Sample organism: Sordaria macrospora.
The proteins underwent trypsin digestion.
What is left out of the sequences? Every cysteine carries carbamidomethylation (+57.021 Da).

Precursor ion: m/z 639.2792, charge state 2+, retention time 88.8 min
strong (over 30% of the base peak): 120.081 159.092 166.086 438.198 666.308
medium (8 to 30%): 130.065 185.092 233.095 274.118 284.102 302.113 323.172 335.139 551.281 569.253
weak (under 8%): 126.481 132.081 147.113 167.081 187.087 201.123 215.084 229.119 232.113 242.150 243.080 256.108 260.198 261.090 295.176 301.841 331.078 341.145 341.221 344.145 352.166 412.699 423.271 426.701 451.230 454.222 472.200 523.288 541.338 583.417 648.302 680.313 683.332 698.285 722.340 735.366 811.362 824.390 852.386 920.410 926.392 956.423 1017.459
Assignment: EMPPQDIDWF
Certainty: confident
Elemental formula: C59H80N12O18S | Matched intensity: 69% | Backbone bonds with an ion: 6 of 9 | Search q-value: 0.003 | Protein match: 40S ribosomal protein S19 (SMACR_02105, A0A8S8ZGC6) | Location: 45-54
Peak annotations:
120.081,immonium F
159.092,immonium W
166.086,y1
233.095,a2
243.080,b2-H2O
261.090,b2
323.172,internal PPQ
341.145,internal PQD
344.145,internal DID
352.166,y2
438.198,internal PPQD
551.281,internal PPQDI
569.253,internal PQDID
666.308,internal PPQDID
698.285,b6
811.362,b7
920.410,y7
926.392,b8
1017.459,y8